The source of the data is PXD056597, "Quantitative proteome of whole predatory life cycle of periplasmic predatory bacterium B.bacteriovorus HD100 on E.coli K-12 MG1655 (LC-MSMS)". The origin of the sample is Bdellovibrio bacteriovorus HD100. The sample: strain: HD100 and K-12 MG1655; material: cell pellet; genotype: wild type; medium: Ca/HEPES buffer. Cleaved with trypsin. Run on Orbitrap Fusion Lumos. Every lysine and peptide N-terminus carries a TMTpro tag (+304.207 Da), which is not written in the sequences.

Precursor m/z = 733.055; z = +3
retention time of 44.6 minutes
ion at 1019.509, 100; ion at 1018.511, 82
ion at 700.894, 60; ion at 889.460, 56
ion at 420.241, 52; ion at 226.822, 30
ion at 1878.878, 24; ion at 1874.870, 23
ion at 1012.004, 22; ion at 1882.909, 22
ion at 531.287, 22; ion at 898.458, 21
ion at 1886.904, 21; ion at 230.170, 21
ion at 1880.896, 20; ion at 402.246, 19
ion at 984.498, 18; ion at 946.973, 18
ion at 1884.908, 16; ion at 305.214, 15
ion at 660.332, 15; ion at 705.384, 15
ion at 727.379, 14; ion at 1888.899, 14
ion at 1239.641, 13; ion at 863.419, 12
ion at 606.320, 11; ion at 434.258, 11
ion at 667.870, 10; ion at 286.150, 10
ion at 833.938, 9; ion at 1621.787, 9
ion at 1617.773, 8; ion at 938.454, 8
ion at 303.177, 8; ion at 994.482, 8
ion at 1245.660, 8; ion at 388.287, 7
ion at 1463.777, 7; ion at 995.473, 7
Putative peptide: DWQENKQEEVQR (99%)
Formula: C82[13C]14H151N23[15N]4O31
Monoisotopic mass: 2196.1420 Da
Bond coverage: 9 of 11
From protein: Hypothetical abductin-like protein (Bd0834, Q6MPL5)
Position in protein: 373-384
Measured neutral mass: 2196.143 Da
Order not shown by the fragments: N5-K6, Q11-R12
What each peak is:
ion at 1019.509, 100 = ?; ion at 1018.511, 82 = ?
ion at 700.894, 60 = ?; ion at 889.460, 56 = y11²⁺
ion at 420.241, 52 = b1; ion at 226.822, 30 = ?
ion at 1878.878, 24 = ?; ion at 1874.870, 23 = ?
ion at 1012.004, 22 = ?; ion at 1882.909, 22 = ?
ion at 531.287, 22 = y4; ion at 898.458, 21 = b9²⁺
ion at 1886.904, 21 = ?; ion at 230.170, 21 = ?
ion at 1880.896, 20 = ?; ion at 402.246, 19 = y3
ion at 984.498, 18 = ?; ion at 946.973, 18 = ?
ion at 1884.908, 16 = ?; ion at 305.214, 15 = intact tag
ion at 660.332, 15 = y5; ion at 705.384, 15 = b6²⁺
ion at 727.379, 14 = p-NH3³⁺; ion at 1888.899, 14 = ?
ion at 1239.641, 13 = ?; ion at 863.419, 12 = b4
ion at 606.320, 11 = b2; ion at 434.258, 11 = ?
ion at 667.870, 10 = y8²⁺; ion at 286.150, 10 = y2-NH3
ion at 833.938, 9 = b8²⁺; ion at 1621.787, 9 = ?
ion at 1617.773, 8 = ?; ion at 938.454, 8 = ?
ion at 303.177, 8 = y2; ion at 994.482, 8 = ?
ion at 1245.660, 8 = ?; ion at 388.287, 7 = ?
ion at 1463.777, 7 = y9; ion at 995.473, 7 = ?